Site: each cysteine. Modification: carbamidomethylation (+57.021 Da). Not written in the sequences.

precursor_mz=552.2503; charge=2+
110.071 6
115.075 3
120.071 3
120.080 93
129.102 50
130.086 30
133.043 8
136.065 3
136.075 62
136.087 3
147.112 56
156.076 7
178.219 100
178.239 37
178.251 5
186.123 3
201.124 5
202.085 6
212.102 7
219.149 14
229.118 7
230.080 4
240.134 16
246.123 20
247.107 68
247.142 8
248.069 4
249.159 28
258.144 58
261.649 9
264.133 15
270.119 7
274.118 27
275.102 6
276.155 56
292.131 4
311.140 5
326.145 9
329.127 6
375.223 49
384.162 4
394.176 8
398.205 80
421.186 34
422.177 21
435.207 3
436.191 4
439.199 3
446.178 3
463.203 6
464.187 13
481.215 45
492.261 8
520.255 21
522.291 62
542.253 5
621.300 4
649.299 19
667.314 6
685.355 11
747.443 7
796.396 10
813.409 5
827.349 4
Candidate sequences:
  YLCSVPNNH (near certain)
PTMs: only the fixed ones
Elemental formula: C47H70N14O15S
Calculated monoisotopic mass: 1102.4866 Da
Share of listed intensity explained: 17%
Bonds covered: 6 of 8
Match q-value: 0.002
Stretches of unproven order: Y1-L2, S4-V5
Fragment ions: 156.076 -> y1 +H | 270.119 -> y2 +N | 384.162 -> y3 +N | 481.215 -> y4 +P | 667.314 -> y6 +SV | 827.349 -> y7 +C | 463.203 -> y4-H2O | 464.187 -> y4-NH3 | 649.299 -> y6-H2O | 249.159 -> a2 | 110.071 -> imm H | 133.043 -> imm C(cam) | 136.075 -> imm Y

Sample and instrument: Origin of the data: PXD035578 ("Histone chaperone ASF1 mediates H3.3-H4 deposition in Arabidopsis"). Derived from Arabidopsis thaliana. Experimental condition: strain: Col-0; method: IP-MS, 140 min gradient, Orbitrap. Digestion was done with trypsin. Fragmentation mode: HCD.